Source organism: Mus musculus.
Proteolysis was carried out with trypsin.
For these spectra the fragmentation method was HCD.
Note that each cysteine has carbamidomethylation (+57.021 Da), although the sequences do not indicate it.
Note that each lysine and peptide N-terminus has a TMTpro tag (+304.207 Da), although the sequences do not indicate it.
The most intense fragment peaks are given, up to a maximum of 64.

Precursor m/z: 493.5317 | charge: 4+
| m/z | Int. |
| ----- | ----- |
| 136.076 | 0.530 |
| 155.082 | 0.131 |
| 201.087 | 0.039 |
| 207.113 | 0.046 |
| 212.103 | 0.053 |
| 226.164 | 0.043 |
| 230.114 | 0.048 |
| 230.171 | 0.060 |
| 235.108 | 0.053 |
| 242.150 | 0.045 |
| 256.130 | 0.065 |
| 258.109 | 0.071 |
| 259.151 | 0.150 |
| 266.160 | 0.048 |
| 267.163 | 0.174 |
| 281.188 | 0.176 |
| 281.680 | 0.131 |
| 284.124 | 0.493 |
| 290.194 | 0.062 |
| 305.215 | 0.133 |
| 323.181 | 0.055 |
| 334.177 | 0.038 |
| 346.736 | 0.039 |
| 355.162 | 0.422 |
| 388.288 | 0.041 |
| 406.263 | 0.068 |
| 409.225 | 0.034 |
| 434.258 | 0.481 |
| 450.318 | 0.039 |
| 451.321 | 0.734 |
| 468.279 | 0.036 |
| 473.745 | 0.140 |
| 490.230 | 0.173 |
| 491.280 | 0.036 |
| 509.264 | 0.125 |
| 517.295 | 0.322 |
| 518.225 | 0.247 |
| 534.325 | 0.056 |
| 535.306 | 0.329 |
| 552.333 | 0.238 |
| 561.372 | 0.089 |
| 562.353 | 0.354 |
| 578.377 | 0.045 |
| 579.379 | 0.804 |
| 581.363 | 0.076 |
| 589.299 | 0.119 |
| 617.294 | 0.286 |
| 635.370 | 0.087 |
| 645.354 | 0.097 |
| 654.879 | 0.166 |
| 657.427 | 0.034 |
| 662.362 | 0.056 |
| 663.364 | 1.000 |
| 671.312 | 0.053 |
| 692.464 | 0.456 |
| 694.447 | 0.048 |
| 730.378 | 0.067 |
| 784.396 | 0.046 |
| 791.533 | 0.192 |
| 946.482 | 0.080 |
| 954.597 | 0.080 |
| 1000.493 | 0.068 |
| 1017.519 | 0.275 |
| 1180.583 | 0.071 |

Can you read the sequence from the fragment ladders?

Precursor (4+) at m/z 493.5317: neutral mass 1970.098 Da.

The y-ion series, read from the C-terminus, with a start of 19.018 (water plus a proton):
y1 451.321: +432.303 = K(+304.21)
y2 579.379: +128.058 = Q
y3 692.464: +113.085 = L/I
y4 791.533: +99.069 = V
y5 954.597: +163.064 = Y
The gap from the last y ion to the whole peptide (MH+) is 1016.51, which corresponds to a stretch of undetermined residues

b series, N-terminal residue first, counted from a proton (1.007):
b1 434.258: +433.251 = E with the terminal +304.21
b2 535.306: +101.048 = T
b3 663.364: +128.058 = Q
b? 946.482: +283.118 = a gap, perhaps P + W
b? 1017.519: +71.037 = A
b? 1180.583: +163.064 = Y

These singly charged ions give only part of the sequence: ETQ<283.118>AYVLQK. I and L are not distinguished.

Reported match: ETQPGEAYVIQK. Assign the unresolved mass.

PGE weighs 283.117, for the gap of 283.118.
Its calculated mass is 1970.097 Da, and the precursor gives 1970.098.

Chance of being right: 0.99
Fragment ions:
451.321 → y1
226.164 → y1²⁺
579.379 → y2
290.194 → y2²⁺
692.464 → y3
346.736 → y3²⁺
791.533 → y4
954.597 → y5
654.879 → y9²⁺
434.258 → b1
535.306 → b2
663.364 → b3
946.482 → b6
1017.519 → b7
1180.583 → b8
561.372 → y2-H2O
562.353 → y2-NH3
281.680 → y2-NH3²⁺
517.295 → b2-H2O
645.354 → b3-H2O
1000.493 → b7-NH3
406.263 → a1
635.370 → a3
155.082 → internal PG
201.087 → internal EA
207.113 → internal AY-CO
212.103 → internal TQ-H2O
230.114 → internal TQ
235.108 → internal AY
242.150 → internal IQ
258.109 → internal GEA
284.124 → internal PGE
334.177 → internal AYV
355.162 → internal PGEA
518.225 → internal PGEAY
617.294 → internal PGEAYV
136.076 → imm. Y
305.215 → intact tag